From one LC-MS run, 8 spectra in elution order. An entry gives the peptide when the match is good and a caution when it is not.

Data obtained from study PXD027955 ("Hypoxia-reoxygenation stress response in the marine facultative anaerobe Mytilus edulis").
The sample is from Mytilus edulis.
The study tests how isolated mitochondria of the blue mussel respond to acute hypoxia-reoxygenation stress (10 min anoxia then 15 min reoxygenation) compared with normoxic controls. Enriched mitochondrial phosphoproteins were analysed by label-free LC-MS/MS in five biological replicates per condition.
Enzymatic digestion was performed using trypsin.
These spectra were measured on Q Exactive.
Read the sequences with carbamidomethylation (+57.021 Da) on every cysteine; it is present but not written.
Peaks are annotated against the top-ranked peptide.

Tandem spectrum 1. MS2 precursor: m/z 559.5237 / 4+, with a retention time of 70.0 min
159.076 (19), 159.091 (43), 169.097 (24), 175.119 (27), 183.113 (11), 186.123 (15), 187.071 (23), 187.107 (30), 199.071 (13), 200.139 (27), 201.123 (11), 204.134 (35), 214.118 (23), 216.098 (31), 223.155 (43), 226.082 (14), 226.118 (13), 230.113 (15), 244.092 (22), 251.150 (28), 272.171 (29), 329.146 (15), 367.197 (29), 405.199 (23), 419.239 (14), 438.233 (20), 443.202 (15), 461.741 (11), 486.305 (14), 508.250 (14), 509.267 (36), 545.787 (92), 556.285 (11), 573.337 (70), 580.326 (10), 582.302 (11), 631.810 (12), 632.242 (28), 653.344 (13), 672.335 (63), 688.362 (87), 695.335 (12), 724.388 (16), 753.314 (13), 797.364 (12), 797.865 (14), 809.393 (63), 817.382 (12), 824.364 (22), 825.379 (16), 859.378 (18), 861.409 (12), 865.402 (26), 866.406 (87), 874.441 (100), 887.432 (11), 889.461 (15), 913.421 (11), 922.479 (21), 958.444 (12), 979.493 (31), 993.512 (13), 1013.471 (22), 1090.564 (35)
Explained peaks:
- 545.787: y10^2+
- 672.335: y6
- 809.393: y7
- 509.267: y5
- 1090.564: y10
- 204.134: y2
- 187.107: y2-NH3
- 367.197: y3
- 187.071: b2
- 405.199: y7^2+
- 922.479: y8
- 438.233: y4
- 159.076: a2
- 443.202: int(HYAA)
- 329.146: int(DVN)
- 186.123: y2-H2O
- 419.239: int(PALH)
- 797.865: y15^2+ 13C
- 653.344: int(PALHYA)
- 993.512: y9
- 631.810: y12^2+
- 797.364: y15^2+
- 861.409: y16^2+
- 582.302: int(PALHY)
- 461.741: y8^2+
Match: ADVNIKDSEGDPALHYAAYGK at M+1 (fairly high, 95%)
Monoisotopic mass: 2233.0651 Da; Protein match: Poly [ADP-ribose] polymerase (MEDL_43402, A0A8S3TGB5)

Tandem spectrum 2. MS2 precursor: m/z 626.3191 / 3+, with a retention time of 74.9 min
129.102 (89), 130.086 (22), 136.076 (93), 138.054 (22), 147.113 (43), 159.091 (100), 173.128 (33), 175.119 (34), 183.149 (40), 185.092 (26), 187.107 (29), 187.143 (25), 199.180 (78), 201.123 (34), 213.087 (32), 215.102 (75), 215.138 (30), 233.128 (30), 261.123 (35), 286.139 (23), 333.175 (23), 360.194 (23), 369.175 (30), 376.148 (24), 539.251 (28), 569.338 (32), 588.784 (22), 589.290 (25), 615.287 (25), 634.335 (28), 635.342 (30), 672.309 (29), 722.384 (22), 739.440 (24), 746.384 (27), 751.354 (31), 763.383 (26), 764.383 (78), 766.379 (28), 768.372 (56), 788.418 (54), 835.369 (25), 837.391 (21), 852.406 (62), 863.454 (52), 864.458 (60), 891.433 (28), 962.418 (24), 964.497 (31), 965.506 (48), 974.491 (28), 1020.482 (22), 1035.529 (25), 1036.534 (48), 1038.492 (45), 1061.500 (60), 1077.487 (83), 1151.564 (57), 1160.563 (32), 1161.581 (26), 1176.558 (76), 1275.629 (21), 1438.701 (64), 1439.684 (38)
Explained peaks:
- 136.076: Imm-Y
- 1077.487: y9
- 199.180: a2
- 1176.558: y10
- 1438.701: y12
- 768.372: y13^2+
- 175.119: y1
- 539.251: y9^2+
- 891.433: y7
- 589.290: y10^2+ 13C
- 376.148: int(DPY)
- 360.194: int(PYV)
- 286.139: int(VGE)
- 1020.482: y8
- 588.784: y10^2+
- 1275.629: y11
Match: ILDPYVVGEEH(ox)YTVAR (low, 55%) or something else (low, 45%)

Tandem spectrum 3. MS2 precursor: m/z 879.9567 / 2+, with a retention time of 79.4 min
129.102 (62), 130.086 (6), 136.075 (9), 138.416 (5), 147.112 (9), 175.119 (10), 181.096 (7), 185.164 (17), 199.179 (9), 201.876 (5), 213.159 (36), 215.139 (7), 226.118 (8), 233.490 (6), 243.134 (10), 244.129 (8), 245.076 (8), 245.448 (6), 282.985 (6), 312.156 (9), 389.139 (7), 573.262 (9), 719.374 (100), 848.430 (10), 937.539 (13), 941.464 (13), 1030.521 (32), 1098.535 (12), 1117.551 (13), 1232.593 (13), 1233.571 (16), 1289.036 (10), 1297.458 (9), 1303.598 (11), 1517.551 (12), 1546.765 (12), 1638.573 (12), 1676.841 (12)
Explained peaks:
- 719.374: y6
- 129.102: y1-H2O
- 213.159: b2
- 1030.521: y9
- 185.164: a2
- 1117.551: y10
- 243.134: int(LE)
- 312.156: int(PVD)
- 147.112: y1
- 244.129: int(DK)
- 215.139: int(LE-CO)
- 130.086: y1-NH3
Match: VLLEADSPVDPMDKTK at M+1 (fairly high, 90%)
Monoisotopic mass: 1756.8917 Da; Protein match: TRPA1 (MEDL_34026, A0A8S3SII9)

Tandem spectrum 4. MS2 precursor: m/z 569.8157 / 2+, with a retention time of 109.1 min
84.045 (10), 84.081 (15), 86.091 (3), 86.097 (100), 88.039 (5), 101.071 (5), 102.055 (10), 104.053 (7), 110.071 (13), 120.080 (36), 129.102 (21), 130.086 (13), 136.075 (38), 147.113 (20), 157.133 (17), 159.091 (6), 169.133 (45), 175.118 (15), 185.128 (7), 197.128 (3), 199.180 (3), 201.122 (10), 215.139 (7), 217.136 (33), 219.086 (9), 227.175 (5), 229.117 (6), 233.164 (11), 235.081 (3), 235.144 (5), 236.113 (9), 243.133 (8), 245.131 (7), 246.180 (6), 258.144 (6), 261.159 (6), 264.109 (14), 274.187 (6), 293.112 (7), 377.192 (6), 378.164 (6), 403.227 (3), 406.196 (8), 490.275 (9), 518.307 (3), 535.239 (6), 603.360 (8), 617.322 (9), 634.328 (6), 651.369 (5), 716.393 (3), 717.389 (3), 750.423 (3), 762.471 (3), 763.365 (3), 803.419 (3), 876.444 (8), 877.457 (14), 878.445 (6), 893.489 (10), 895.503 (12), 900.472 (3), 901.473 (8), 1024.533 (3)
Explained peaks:
- 86.097: Imm-L/I
- 136.075: Imm-Y
- 217.136: a2
- 129.102: y1-H2O
- 147.113: y1
- 84.081: Imm-K-NH3
- 130.086: y1-NH3
- 893.489: y7
- 102.055: Imm-E
- 84.045: Imm-E-H2O
- 406.196: int(ELY)
- 245.131: b2
- 104.053: Imm-M
- 535.239: int(ELYE)
- 246.180: y2
- 651.369: y5
- 1024.533: y8
Match: LMELYELVK at M+1 (medium, 70%) or something else (very low, 30%)

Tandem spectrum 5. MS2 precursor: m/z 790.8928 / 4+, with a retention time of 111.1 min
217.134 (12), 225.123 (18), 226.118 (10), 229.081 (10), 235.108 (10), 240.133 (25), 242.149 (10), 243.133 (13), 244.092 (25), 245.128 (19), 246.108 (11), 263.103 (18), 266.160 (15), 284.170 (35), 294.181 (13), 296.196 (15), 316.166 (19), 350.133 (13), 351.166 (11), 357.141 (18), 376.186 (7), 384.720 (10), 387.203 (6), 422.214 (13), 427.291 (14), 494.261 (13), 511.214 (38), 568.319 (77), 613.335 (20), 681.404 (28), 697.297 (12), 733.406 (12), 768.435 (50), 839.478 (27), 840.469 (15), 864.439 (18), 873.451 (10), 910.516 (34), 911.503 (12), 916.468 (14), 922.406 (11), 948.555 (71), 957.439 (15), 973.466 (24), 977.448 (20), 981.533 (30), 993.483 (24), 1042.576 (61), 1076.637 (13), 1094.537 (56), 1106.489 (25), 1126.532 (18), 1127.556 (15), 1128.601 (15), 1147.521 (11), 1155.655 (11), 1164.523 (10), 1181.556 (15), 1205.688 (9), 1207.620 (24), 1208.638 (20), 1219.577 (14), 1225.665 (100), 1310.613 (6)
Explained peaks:
- 1225.665: y12
- 568.319: y5
- 768.435: y7
- 511.214: b5-H2O
- 284.170: y2
- 910.516: y9
- 981.533: y10
- 681.404: y6
- 839.478: y8
- 244.092: int(QD)
- 613.335: y12^2+
- 1208.638: y12-NH3
- 316.166: int(PFA)
- 245.128: int(PF)
- 225.123: b2-H2O
- 263.103: int(FD)
- 864.439: y16-NH3^2+
- 266.160: y2-H2O
- 1181.556: b10-H2O
- 1128.601: y11
- 916.468: y17^2+
- 350.133: int(SFD)
- 243.133: b2
- 422.214: int(GQVH)
- 697.297: b6-H2O
- 217.134: int(PF-CO)
- 235.108: int(SF)
- 384.720: y7^2+
- 387.203: int(PFAA)
Match: ELGNDWQDKLESFDEKPFAAASIGQVHK at M+1 (fairly high, 90%)
Monoisotopic mass: 3158.5309 Da; Protein match: ADCK (MEDL_39351, A0A8S3SXF7)

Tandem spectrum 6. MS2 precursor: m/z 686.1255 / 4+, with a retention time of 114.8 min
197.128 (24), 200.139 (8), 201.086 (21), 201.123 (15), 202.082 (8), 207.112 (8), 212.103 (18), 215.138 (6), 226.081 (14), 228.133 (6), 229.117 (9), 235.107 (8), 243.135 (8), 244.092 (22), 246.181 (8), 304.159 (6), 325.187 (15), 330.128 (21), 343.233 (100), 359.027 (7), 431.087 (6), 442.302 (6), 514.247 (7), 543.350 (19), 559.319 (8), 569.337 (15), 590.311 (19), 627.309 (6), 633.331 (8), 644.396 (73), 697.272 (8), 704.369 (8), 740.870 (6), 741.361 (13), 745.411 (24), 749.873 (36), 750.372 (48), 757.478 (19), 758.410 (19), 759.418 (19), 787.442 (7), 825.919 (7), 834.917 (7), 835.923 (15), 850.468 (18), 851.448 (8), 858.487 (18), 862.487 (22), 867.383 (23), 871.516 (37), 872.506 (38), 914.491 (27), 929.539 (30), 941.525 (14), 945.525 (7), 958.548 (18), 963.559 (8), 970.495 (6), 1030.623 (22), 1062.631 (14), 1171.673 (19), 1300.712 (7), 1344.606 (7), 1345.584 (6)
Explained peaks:
- 343.233: y3
- 644.396: y6
- 750.372: b13^2+ 13C
- 871.516: y8
- 749.873: b13^2+
- 244.092: b2
- 543.350: y5
- 757.478: y7
- 958.548: y9
- 226.081: b2-H2O
- 941.525: y9-NH3
- 741.361: b13-NH3^2+
- 246.181: y2
- 825.919: b15-H2O^2+
- 834.917: b15^2+
- 740.870: b13-H2O^2+
- 442.302: y4
- 627.309: b11-NH3^2+
Match: ENLKDKLEGNELDLGLSNLTTVPVK at M+2 (fairly high, 90%)
Monoisotopic mass: 2738.4702 Da; Protein match: Leucine-rich repeat-containing protein 59 (MEDL_29533, A0A8S3SCM0)

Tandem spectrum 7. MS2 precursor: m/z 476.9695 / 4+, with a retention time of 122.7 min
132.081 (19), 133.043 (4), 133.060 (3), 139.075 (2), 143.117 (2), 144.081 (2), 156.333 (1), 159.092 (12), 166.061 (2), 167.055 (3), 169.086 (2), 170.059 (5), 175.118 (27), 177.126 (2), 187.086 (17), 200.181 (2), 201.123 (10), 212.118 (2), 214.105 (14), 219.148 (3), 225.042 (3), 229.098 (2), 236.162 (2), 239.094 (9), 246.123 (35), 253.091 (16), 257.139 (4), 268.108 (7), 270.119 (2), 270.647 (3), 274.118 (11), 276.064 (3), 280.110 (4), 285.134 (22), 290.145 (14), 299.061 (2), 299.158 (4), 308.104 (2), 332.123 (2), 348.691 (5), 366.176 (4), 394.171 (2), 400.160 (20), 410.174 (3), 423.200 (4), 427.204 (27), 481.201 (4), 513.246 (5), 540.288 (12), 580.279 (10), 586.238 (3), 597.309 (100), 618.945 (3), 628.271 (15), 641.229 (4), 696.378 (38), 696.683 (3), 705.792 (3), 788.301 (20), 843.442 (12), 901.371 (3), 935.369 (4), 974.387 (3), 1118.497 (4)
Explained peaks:
- 597.309: y5
- 696.378: y6
- 246.123: a2
- 175.118: y1
- 427.204: y3
- 285.134: int(FH)
- 400.160: int(FHD)
- 253.091: int(HD)
- 214.105: y3^2+
- 290.145: y2
- 159.092: Imm-W
- 843.442: y7
- 540.288: y4
- 274.118: b2
- 580.279: y5-NH3
- 348.691: y6^2+
- 513.246: int(FHDI)
- 257.139: int(FH-CO)
- 481.201: int(HDID)
- 133.043: Imm-C(cam)
- 299.158: y5^2+
- 1118.497: y9
- 366.176: int(HDI)
- 423.200: int(GLHD)
- 280.110: int(CF-CO)
- 410.174: y3-NH3
- 276.064: int(DC)
- 270.647: y4^2+
- 586.238: int(WFHD)
- 308.104: int(CF)
Match: SWFHDIDCFVGLHDR at M+1 (high, 99%)
Monoisotopic mass: 1902.8472 Da

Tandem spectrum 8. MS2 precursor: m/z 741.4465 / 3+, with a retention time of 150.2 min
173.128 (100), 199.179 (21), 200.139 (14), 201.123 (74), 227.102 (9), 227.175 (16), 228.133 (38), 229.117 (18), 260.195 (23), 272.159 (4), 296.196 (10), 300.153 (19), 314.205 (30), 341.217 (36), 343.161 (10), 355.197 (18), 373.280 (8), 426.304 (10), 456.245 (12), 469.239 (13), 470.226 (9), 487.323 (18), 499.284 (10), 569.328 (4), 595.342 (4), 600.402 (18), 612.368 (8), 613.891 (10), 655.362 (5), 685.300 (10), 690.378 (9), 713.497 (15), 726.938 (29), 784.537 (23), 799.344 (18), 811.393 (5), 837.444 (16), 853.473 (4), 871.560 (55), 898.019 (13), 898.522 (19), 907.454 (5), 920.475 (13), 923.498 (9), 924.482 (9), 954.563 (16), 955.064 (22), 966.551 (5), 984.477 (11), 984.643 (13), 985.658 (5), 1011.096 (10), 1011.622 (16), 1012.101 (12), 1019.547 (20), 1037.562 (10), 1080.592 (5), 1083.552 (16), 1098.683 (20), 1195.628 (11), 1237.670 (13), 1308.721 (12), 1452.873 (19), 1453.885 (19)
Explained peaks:
- 173.128: a2
- 201.123: b2
- 871.560: y8
- 228.133: int(LN)
- 341.217: int(ILN)
- 314.205: b3
- 726.938: y13^2+
- 784.537: y7
- 260.195: y2
- 955.064: y17^2+ 13C
- 199.179: int(II-CO)
- 1098.683: y10
- 1453.885: y13 13C
- 898.522: y16^2+ 13C
- 1452.873: y13
- 600.402: y5
- 355.197: int(PEK)
- 487.323: y4
- 229.117: int(LD)
- 227.175: int(II)
- 954.563: y17^2+
- 713.497: y6
- 200.139: int(LN-CO)
- 984.643: y9
- 898.019: y16^2+
- 469.239: int(PEKN)
- 1237.670: b11
- 456.245: int(LNLD)
- 1011.096: y18^2+
- 296.196: b3-H2O
- 613.891: y11^2+
- 343.161: int(NLD)
- 227.102: int(PE)
- 470.226: int(DPEK)
- 373.280: y3
- 272.159: int(ISA)
Match: SIILNLDPEKNISALLNILK at M+1 (high, 99%)
Monoisotopic mass: 2220.3093 Da